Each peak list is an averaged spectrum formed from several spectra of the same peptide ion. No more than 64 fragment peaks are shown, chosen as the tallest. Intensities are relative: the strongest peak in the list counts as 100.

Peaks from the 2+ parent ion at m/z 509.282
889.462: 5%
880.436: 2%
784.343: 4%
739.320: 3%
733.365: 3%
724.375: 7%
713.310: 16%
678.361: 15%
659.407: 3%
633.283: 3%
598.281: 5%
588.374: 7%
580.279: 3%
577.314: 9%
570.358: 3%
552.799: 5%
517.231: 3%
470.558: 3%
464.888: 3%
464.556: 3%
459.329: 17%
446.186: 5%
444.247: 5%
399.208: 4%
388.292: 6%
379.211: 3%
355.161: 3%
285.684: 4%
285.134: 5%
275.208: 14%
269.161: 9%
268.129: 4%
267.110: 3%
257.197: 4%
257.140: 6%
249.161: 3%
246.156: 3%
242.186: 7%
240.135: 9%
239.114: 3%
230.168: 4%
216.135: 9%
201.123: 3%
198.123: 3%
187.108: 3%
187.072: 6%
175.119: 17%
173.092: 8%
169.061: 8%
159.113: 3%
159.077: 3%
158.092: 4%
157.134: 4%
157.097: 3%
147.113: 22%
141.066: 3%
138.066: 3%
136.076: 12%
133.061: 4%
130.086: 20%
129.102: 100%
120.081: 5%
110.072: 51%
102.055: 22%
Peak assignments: 147.113 -> y_1; 275.208 -> y_2; 388.292 -> y_3; 459.329 -> y_4; 230.168 -> y_4^2; 588.374 -> y_5; 659.407 -> y_6; 889.462 -> y_8; 129.102 -> y_1-H2O; 130.086 -> y_1-NH3; 257.197 -> y_2-H2O; 570.358 -> y_5-H2O; 285.684 -> y_5-H2O^2; 379.211 -> y_7-NH3^2; 216.135 -> a_2; 102.055 -> immonium E
Shortlist:
1. KDDAEALKK 99%
Mods: none | Theoretical neutral mass: 1016.5502 Da | Share of listed intensity explained: 45% | From protein: Large ribosomal subunit protein bL12 (rplL, P0A7K2) | Organism: Escherichia coli

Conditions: The sample was prepared from Escherichia coli. The fragments were produced by HCD.